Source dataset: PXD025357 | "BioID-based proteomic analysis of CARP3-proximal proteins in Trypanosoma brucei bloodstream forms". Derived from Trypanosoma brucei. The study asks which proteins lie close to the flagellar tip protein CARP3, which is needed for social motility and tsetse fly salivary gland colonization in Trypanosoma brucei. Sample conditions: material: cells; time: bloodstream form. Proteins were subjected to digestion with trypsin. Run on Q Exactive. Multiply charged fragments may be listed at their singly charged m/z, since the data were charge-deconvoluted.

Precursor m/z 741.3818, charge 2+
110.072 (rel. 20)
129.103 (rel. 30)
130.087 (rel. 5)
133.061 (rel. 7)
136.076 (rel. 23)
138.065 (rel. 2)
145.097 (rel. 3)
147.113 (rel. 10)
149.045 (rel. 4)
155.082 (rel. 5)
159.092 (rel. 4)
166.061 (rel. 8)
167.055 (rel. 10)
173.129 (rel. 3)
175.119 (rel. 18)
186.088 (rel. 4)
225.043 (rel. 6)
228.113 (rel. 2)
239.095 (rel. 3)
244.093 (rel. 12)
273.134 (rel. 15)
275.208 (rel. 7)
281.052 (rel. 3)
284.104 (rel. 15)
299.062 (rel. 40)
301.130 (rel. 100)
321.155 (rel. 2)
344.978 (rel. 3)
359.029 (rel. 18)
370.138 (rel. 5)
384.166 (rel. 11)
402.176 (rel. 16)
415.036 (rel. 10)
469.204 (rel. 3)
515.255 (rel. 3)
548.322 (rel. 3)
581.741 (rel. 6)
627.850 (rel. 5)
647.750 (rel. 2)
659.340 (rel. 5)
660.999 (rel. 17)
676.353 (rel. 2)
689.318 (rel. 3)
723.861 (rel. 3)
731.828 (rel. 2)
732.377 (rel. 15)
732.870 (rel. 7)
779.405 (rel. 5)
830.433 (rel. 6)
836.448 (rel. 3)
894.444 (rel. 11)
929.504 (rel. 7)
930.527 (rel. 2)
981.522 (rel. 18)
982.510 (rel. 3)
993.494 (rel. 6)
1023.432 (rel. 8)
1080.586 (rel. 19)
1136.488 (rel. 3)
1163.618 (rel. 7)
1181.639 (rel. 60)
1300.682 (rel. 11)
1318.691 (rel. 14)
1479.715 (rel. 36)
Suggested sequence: YHTVSFAQC(cam)IKK
Assignment confidence: 99%
Lower-ranked matches: n/a
Modifications: carbamidomethylation on C9
Elemental formula: C67H104N18O18S
Calculated mass: 1480.7497 Da
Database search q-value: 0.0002
Protein match: Kinesin-like protein (Tb10.61.1750, Q388B7)
Position in protein: 118-129
Protein's organism: Trypanosoma brucei
Fragment matches:
301.130,b2
1181.639,y10
129.103,y1-H2O
136.076,Imm-Y
110.072,Imm-H
1080.586,y9
981.522,y8
402.176,b3
732.377,precursor-H2O^2
273.134,a2
1318.691,y11
384.166,b3-H2O
1300.682,y11-H2O
147.113,y1
1163.618,y10-H2O
275.208,y2
732.870,precursor-NH3^2
130.087,y1-NH3
548.322,y4